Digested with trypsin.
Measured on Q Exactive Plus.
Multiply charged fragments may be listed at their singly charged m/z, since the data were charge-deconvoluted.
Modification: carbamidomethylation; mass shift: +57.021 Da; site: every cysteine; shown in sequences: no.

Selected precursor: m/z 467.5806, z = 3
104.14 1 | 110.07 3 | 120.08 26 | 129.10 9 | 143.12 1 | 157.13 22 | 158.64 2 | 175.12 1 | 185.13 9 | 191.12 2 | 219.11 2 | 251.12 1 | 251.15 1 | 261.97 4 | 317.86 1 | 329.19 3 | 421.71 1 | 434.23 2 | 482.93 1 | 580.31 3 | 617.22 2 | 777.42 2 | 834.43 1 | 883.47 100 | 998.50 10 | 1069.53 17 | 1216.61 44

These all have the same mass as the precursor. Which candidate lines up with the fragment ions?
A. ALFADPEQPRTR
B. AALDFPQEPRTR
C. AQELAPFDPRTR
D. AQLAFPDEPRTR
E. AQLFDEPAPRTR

A
Per candidate, the matched b and y ions number 7 for A, 2 for B, 1 for C, 1 for D and 1 for E.

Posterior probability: 99%
Ions assigned: 175.12: y1+; 329.19: y5++; 883.47: y7+; 998.50: y8+; 1069.53: y9+; 1216.61: y10+; 185.13: b2+; 157.13: a2+; 191.12: int. FA-CO; 219.11: int. FA; 120.08: immonium F